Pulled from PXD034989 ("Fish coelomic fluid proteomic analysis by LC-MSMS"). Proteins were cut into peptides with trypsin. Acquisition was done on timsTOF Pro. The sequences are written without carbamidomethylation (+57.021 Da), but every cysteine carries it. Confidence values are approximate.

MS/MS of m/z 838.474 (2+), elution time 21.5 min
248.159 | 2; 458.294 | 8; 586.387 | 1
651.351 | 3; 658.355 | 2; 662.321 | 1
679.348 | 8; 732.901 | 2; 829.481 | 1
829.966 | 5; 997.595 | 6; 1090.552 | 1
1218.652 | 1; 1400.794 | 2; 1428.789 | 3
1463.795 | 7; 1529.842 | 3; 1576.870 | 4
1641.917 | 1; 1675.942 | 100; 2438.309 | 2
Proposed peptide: VLGNTGHPNSLKPITK (99%)
PTMs: none
Elemental formula: C74H126N22O22
Matched intensity: 96%
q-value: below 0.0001
Order not shown by the fragments: G3-H7, P8-L11
Matched peaks: precursor 1675.942 | b7 679.348 | y4 458.294 | y14 1463.795 | y9 997.595 | precursor-NH3^2+ 829.966 | y15 1576.870 | a7 651.351 | b14 1428.789 | b15 1529.842 | b13^2+ 658.355 | a14 1400.794 | y2 248.159 | b12 1218.652 | b11 1090.552 | b7-NH3 662.321 | y5 586.387